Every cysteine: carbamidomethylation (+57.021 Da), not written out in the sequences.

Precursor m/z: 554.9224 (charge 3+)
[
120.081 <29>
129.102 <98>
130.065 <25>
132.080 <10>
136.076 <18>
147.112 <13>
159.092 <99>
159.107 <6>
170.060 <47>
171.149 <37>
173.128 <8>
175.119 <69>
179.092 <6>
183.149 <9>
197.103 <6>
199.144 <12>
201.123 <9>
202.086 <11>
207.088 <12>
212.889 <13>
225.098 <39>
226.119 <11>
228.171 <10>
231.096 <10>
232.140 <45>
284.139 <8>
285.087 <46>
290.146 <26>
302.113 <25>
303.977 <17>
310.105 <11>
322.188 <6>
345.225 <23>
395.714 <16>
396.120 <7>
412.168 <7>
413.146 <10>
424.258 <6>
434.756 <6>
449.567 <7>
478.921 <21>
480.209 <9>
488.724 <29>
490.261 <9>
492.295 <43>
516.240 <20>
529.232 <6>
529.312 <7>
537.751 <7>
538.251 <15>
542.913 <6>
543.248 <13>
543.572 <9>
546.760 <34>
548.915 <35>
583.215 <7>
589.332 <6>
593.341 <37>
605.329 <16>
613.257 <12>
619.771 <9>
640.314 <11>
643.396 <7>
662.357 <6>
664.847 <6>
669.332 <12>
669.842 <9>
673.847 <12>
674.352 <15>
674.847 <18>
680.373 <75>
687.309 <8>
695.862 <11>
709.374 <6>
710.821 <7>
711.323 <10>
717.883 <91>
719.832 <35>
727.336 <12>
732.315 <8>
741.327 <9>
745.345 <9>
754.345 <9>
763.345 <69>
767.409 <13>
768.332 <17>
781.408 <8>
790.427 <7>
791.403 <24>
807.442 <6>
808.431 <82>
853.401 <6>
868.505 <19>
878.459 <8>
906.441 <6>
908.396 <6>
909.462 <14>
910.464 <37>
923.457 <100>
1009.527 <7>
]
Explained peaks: 175.119 = y1 +R; 290.146 = y2 +D; 516.240 = y4 +PE; 727.336 = y6 +PN; 619.771 = y10++; 719.832 = y12++ +TV; 763.345 = y13++ +S; 225.098 = b2 +HS; 412.168 = b7++; 687.309 = b12++; 613.257 = y5-NH3; 710.821 = y12-H2O++; 711.323 = y12-NH3++; 754.345 = y13-H2O++; 207.088 = b2-H2O; 197.103 = a2; 548.915 = precursor-H2O+++; 120.081 = F immonium
Suggested sequence: HSTVFDNLPNPEDR, carrying a sodium ion in place of a proton (+21.982 Da) at an undetermined site
Chance of being right: 90%
Alternatives: none
From protein: Serotransferrin (TF, Q29443)

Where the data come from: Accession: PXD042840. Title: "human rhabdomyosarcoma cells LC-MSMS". The analysed material came from Homo sapiens. The sample: strain: RD cell line; EV-A71 strain H; material: cells; medium: DMEM with 2% FBS; treatment: EV-A71 infection + Pien Tze Huang; dose: 20 µg/mL Pien Tze Huang; MOI 0.01; time: 24 h. The protease used was trypsin. The peptide ions were fragmented by HCD; the mass spectrometer was Q Exactive HF.